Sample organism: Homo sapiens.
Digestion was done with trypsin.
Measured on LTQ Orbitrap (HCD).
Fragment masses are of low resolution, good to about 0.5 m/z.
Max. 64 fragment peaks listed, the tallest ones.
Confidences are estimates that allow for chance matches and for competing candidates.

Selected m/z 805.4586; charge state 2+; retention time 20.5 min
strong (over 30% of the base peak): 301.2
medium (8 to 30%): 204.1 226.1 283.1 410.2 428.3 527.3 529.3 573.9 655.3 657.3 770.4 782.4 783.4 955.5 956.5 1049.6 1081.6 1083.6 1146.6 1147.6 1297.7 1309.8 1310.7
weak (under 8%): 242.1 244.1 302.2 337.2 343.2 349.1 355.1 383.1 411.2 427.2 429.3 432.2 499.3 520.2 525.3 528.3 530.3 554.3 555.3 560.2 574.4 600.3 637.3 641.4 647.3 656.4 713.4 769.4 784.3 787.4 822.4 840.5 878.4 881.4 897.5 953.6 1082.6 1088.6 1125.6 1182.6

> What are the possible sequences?
1) ALKDVKGQIGAPMPGK (0.99)

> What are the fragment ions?
y3: 301.2
y5: 529.3
b4: 428.3
b5: 527.3
y10: 955.5
y2: 204.1
y11: 1083.6
b11: 1081.6
b6: 655.3
b13: 1309.8
y7: 657.3
b13 M+1: 1310.7
y3-H2O: 283.1
y8: 770.4
y13: 1297.7
b4-H2O: 410.2
y10 M+1: 956.5
b11 M+1: 1082.6
y12: 1182.6
y9-NH3: 881.4
y4: 432.2
b9: 953.6
y6: 600.3
y14^2+: 713.4
b8: 840.5
b6-H2O: 637.3
b8-H2O: 822.4
a5: 499.3
y5 M+1: 530.3
b4 M+1: 429.3
b6 M+1: 656.4
b5 M+1: 528.3

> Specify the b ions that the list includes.
b4, b5, b6, b8, b9, b11 and b13.

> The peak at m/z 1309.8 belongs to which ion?
The peak at m/z 1309.8 comes from b13, that is, the first 13 residues (ALKDVKGQIGAPM), charge 1+.